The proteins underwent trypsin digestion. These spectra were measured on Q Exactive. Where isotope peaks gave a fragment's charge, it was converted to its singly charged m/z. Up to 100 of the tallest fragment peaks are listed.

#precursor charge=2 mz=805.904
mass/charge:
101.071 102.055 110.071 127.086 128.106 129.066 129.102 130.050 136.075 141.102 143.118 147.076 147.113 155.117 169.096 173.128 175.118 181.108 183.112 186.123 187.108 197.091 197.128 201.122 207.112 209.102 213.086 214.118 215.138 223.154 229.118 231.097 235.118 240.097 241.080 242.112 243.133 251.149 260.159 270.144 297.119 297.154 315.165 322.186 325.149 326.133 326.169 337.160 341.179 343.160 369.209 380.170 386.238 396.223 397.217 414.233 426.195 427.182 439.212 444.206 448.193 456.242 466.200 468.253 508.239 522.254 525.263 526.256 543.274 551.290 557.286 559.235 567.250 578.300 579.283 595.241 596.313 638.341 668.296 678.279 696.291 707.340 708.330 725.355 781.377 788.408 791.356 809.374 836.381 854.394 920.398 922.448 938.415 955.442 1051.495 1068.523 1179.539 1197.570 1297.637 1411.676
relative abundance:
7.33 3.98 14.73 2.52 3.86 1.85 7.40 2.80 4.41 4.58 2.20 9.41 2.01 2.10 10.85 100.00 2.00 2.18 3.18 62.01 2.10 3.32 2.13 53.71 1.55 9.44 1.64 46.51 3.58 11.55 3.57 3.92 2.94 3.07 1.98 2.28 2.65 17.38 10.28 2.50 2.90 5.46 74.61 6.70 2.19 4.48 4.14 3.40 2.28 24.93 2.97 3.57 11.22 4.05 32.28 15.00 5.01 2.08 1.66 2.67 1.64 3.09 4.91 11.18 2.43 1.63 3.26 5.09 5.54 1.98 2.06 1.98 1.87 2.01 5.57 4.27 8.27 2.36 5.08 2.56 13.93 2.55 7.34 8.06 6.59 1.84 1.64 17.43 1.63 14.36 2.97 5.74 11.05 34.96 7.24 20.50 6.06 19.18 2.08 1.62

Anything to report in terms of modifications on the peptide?
No modifications to list.

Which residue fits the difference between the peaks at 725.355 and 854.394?
The residue mass of glutamate (E) is 129.043, which matches the gap of 129.039.

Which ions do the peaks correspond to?
173.128,a2
315.165,b3
186.123,int VN-CO
201.122,b2
214.118,int VN
955.442,y8
397.217,y3
343.160,int NVE
1068.523,y9
1197.570,y10
251.149,int HI
414.233,b4
110.071,immonium H
854.394,y7
223.154,int HI-CO
386.238,a4
468.253,y4
938.415,y8-NH3
260.159,y2
209.102,int AH
147.076,y1
596.313,y5
725.355,y6
708.330,y6-NH3
101.071,immonium Q
1051.495,y9-NH3
322.186,int AHI
579.283,y5-NH3
543.274,b5
297.154,b3-H2O
466.200,int EQAH
396.223,b4-H2O
102.055,immonium E
231.097,int TE
215.138,int LT
229.118,int VE
337.160,int QAH
525.263,b5-H2O
183.112,b2-H2O
456.242,int NVEL
130.050,y1-NH3
243.133,y2-NH3
707.340,y6-H2O
638.341,b6-H2O
325.149,int NVE-H2O
181.108,int AH-CO
197.128,int LT-H2O
129.066,y1-H2O
213.086,int TE-H2O
836.381,y7-H2O

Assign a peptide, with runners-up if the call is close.
TVNVELTEEQAHIQ, 0.99

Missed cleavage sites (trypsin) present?
No site was missed.

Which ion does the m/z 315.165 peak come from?
Peak m/z 315.165 -> b3: the first 3 residues (TVN), charge 1+.

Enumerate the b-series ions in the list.
b2, b3, b4 and b5.

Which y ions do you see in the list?
y1, y2, y3, y4, y5, y6, y7, y8, y9 and y10.